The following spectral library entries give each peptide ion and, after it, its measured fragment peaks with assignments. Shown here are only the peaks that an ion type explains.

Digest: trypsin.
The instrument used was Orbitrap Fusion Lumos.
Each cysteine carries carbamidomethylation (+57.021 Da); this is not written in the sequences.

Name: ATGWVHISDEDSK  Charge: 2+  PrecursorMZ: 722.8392
129.102 <0.457> <y1-H2O+>
130.086 <0.130> <y1-NH3+>
145.097 <0.123> <a2+>
147.112 <0.278> <y1+>
159.091 <0.384> <imm(W)>
173.092 <0.084> <b2+>
201.122 <0.111> <int(IS)>
212.103 <0.167> <b3-H2O+>
216.133 <0.088> <y2-H2O+>
223.154 <0.154> <int(HI-CO)>
234.145 <0.605> <y2+>
237.134 <0.097> <int(VH)>
245.075 <0.099> <int(DE)>
251.150 <0.200> <int(HI)>
349.171 <0.116> <y3+>
416.193 <0.152> <b4+>
453.209 <0.119> <int(HISD)>
465.713 <0.146> <y8++>
478.213 <0.150> <y4+>
515.251 <0.106> <b5+>
624.324 <0.109> <a6+>
652.316 <0.336> <b6+>
680.270 <0.607> <y6+>
714.316 <0.138> <p-NH3++>
793.354 <0.606> <y7+>
930.411 <1.000> <y8+>
1029.475 <0.268> <y9+>
Certainty: high